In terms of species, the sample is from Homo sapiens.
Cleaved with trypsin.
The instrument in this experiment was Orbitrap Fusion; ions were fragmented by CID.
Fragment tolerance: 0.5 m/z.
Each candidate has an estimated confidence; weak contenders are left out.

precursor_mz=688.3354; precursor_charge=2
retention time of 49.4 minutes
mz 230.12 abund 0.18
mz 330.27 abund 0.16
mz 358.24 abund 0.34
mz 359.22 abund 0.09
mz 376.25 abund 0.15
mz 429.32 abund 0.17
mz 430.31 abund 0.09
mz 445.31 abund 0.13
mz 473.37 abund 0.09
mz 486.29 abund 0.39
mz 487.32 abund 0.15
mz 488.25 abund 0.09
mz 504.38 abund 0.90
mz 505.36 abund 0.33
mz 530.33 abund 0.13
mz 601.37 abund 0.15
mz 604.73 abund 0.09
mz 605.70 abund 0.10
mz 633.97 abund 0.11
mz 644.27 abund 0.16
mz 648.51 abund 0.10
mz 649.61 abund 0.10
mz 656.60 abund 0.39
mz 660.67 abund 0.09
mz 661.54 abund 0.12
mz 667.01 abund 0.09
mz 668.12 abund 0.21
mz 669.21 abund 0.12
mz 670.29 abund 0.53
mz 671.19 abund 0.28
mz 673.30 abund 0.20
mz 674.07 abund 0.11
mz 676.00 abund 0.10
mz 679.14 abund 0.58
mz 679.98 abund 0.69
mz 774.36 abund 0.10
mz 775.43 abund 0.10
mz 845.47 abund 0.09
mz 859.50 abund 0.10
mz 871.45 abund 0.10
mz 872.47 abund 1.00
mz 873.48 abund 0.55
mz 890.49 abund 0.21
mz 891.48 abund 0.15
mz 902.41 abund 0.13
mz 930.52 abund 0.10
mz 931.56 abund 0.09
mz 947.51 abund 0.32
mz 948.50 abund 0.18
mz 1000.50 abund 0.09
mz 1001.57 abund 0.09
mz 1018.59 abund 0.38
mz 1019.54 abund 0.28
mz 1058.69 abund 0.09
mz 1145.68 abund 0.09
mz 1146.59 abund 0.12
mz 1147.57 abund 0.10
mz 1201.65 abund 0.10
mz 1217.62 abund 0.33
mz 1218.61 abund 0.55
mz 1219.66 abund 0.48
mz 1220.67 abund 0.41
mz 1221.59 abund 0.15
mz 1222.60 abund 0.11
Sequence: [+229.1629]-SGASSSSFSSSR
P(correct): 25%
Identified fragments: 445.31 b3, 504.38 a4, 530.33 y11++, 601.37 b5-H2O, 670.29 y6, 671.19 y6 iso1, 679.14 precursor-H2O++, 1201.65 b11